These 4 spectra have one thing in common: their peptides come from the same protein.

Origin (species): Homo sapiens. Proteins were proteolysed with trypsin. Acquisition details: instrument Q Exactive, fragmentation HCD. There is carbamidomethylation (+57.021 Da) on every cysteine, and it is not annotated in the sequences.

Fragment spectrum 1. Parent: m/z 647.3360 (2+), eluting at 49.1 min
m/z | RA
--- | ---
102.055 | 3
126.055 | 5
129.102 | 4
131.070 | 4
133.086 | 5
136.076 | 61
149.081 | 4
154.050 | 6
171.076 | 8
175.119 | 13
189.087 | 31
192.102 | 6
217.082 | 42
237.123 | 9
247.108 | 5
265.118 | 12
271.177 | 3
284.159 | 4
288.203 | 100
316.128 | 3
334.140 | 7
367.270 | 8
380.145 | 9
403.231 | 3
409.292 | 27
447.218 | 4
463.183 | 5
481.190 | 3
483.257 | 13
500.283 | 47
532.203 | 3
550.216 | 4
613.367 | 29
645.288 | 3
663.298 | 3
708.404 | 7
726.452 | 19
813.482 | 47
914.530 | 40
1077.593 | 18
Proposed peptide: SEYTSLIPN[+0.9840]LR, 0.99
Peak identities: {"y1+": 175.119, "y2+": 288.203, "y3+": 403.231, "y4+": 500.283, "y5+": 613.367, "y6+": 726.452, "y7+": 813.482, "y8+": 914.530, "y9+": 1077.593, "b2+": 217.082, "b3+": 380.145, "b4+": 481.190, "y2-NH3+": 271.177, "y4-NH3+": 483.257, "b4-H2O+": 463.183, "b5-H2O+": 550.216, "b6-H2O+": 663.298, "a2+": 189.087, "int. YT-CO": 237.123, "int. YT-H2O": 247.108, "int. YT": 265.118, "imm. E": 102.055, "imm. Y": 136.076}

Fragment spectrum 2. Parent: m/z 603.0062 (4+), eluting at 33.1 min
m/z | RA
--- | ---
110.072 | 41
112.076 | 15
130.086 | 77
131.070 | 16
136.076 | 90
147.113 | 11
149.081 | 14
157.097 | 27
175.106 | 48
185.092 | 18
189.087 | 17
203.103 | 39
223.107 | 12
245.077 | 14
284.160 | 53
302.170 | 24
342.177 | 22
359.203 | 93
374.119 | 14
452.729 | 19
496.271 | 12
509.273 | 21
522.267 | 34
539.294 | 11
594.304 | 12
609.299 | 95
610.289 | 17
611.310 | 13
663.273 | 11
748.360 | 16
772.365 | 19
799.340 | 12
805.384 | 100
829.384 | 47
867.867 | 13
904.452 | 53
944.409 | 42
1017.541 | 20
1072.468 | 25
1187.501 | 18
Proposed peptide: TTEDEVHICHN[+0.9840]QDGYSYPSR, 0.95
Peak identities: {"y3+": 359.203, "y4+": 522.267, "y5+": 609.299, "y6+": 772.365, "y7+": 829.384, "y8+": 944.409, "y9+": 1072.468, "y10+": 1187.501, "y13++": 799.340, "y14++": 867.867, "b2+": 203.103, "y3-NH3+": 342.177, "b2-H2O+": 185.092, "a2+": 175.106, "int. ED": 245.077, "int. EDE": 374.119, "imm. H": 110.072, "imm. Y": 136.076}

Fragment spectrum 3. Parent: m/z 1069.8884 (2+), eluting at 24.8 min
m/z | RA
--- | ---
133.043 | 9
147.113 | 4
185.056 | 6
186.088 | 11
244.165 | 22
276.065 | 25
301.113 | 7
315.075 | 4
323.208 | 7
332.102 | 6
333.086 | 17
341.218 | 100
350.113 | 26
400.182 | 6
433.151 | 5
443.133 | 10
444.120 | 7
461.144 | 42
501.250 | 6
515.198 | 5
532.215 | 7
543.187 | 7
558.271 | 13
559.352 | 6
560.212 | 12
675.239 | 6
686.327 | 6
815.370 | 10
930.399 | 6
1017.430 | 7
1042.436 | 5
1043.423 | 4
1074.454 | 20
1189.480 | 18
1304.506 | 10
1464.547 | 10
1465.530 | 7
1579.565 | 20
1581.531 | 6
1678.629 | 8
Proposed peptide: CDGQVDCDN[+0.9840]GSDEQGCPPK, 0.99
Peak identities: {"y1+": 147.113, "y2+": 244.165, "y3+": 341.218, "y4+": 501.250, "y5+": 558.271, "y6+": 686.327, "y7+": 815.370, "y8+": 930.399, "y9+": 1017.430, "y10+": 1074.454, "y11+": 1189.480, "y12+": 1304.506, "y13+": 1464.547, "y14+": 1579.565, "y15+": 1678.629, "b2+": 276.065, "b3+": 333.086, "b4+": 461.144, "b5+": 560.212, "b6+": 675.239, "y3-H2O+": 323.208, "b3-H2O+": 315.075, "b4-H2O+": 443.133, "b4-NH3+": 444.120, "b5-NH3+": 543.187, "a1+": 133.043, "a4+": 433.151, "a5+": 532.215, "int. GQ": 186.088, "int. DGQ": 301.113, "int. DGQV": 400.182}

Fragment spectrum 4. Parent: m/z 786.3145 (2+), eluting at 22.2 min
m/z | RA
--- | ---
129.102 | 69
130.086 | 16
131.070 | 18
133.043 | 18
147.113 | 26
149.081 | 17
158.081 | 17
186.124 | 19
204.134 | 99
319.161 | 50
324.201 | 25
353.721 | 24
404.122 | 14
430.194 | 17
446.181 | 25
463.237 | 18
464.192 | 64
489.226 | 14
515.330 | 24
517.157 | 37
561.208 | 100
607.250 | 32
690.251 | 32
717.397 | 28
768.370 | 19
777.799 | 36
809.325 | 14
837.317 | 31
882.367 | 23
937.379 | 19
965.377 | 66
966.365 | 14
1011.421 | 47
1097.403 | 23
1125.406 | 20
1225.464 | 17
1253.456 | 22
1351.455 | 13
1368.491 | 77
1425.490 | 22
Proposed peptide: CERN[+0.9840]EFQCQDGK, 0.99
Peak identities: {"y1+": 147.113, "y2+": 204.134, "y3+": 319.161, "y5+": 607.250, "y8+": 1011.421, "b3+": 446.181, "b4+": 561.208, "b5+": 690.251, "b6+": 837.317, "b7+": 965.377, "b8+": 1125.406, "b9+": 1253.456, "b10+": 1368.491, "y1-H2O+": 129.102, "y1-NH3+": 130.086, "y2-H2O+": 186.124, "y4-NH3+": 430.194, "b10-NH3+": 1351.455, "a1+": 133.043, "a6+": 809.325, "a7+": 937.379, "a9+": 1225.464, "precursor-NH3++": 777.799, "int. CQD": 404.122}

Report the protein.
Low-density lipoprotein receptor (LDLR, P01130).

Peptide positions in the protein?
CERNEFQCQDGK (27-38), CDGQVDCDNGSDEQGCPPK (89-107), SEYTSLIPNLR (417-427), TTEDEVHICHNQDGYSYPSR (831-850).

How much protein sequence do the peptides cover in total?
62 of 860 residues; coverage 7%.